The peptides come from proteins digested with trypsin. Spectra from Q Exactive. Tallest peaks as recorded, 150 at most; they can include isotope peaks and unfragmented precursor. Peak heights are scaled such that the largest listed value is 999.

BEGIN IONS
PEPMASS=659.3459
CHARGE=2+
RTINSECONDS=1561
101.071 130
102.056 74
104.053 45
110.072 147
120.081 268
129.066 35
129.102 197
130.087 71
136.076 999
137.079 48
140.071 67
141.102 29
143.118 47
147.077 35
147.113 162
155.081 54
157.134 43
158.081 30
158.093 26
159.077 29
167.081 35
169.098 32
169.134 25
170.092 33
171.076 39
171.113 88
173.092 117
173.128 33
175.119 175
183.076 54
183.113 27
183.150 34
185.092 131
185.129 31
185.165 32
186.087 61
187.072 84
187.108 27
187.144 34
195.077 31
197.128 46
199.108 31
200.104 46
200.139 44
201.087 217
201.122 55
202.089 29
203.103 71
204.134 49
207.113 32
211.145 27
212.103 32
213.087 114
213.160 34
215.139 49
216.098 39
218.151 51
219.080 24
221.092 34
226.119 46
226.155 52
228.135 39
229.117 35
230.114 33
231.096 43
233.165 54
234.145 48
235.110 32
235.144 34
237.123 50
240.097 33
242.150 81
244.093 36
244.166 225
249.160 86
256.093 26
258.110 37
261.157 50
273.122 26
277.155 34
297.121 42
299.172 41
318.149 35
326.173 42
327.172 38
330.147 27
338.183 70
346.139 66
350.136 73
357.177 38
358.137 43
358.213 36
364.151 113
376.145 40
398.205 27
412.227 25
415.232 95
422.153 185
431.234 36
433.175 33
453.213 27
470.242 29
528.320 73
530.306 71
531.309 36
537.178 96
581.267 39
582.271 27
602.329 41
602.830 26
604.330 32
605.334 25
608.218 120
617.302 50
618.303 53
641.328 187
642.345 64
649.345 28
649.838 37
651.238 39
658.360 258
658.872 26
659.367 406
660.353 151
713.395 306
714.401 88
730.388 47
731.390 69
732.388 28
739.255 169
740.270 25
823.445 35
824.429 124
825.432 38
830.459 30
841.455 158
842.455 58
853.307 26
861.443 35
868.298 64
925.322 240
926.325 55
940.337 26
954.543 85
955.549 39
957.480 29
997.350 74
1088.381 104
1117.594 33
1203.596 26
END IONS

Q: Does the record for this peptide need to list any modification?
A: No modification to report.

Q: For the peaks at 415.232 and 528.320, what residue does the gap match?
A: The separation is 113.088, consistent with leucine or isoleucine (L/I) at residue mass 113.084.

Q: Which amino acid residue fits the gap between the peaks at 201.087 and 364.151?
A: They sit 163.064 apart, and that matches tyrosine (Y) (residue mass 163.063).

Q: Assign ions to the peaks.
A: 147.113 y1, 244.166 y2, 358.213 y3, 415.232 y4, 528.320 y5, 713.395 y7, 841.455 y8, 954.543 y9, 1117.594 y10, 201.087 b2, 364.151 b3, 129.102 y1-18, 130.087 y1-17, 226.155 y2-18, 398.205 y4-17, 824.429 y8-17, 183.076 b2-18, 346.139 b3-18, 102.056 a1, 173.092 a2, 299.172 int. LQG, 101.071 Imm-Q, 136.076 Imm-Y, 137.079 Imm-Y isotope, 202.089 b2 isotope, 714.401 y7 isotope, 825.432 y8-17 isotope, 842.455 y8 isotope, 955.549 y9 isotope

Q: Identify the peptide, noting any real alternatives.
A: EAYLQGQLGNPK [almost certain]